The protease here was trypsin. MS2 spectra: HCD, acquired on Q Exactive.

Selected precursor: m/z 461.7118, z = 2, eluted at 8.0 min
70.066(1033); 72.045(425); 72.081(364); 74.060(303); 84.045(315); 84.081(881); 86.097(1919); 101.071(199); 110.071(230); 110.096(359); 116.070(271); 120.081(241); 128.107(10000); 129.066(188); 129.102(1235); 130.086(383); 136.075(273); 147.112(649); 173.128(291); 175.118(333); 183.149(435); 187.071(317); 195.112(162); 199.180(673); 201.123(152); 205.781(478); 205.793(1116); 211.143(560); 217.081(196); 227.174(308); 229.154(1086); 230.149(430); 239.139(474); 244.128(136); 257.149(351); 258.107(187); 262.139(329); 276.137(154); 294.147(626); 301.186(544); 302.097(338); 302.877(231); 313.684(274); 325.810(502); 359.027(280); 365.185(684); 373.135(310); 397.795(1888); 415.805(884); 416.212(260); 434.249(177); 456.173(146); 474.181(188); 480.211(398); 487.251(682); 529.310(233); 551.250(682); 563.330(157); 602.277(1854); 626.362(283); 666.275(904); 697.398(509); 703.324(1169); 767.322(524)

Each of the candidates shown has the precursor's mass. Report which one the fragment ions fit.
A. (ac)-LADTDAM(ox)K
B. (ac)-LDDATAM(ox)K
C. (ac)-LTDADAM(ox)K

Option C, (ac)-LTDADAM(ox)K.

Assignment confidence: 90%
Annotation: a1 at 128.107, imm(L/I) at 86.097, y6-64 at 602.277, y1-18 at 129.102, y7-64 at 703.324, a2 at 229.154, y6 at 666.275, imm(K-17) at 84.081, y3 at 365.185, y5-64 at 487.251, y5 at 551.250, y1 at 147.112, y2 at 294.147, y3-64 at 301.186, y7 at 767.322, b2-18 at 239.139, y2-64 at 230.149, y4 at 480.211, y1-17 at 130.086, b2 at 257.149, internal DAD at 302.097, internal DA at 187.071, internal DADA at 373.135, imm(T) at 74.060, y4-64 at 416.212, internal TD at 217.081, internal ADA at 258.107, y2-18 at 276.137